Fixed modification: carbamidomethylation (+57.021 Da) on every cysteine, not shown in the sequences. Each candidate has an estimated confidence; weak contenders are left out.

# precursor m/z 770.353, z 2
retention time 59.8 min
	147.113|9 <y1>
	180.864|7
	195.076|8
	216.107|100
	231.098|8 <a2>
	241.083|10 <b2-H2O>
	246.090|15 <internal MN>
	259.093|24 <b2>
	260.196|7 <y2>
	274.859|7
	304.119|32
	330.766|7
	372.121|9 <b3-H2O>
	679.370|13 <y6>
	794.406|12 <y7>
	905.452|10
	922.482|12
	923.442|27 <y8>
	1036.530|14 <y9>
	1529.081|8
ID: EEMNLEDSANFIK
Reliability: 99%
Runners-up: none
Molecular formula: C65H102N16O25S
Monoisotopic mass: 1538.6923 Da
Matched intensity: 44%
Taxon: Bos taurus
Order taken from the database: M3-N4, S8-F11

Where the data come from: The sample comes from Bos taurus. Digest: trypsin. Data were collected with HCD fragmentation on Q Exactive HF.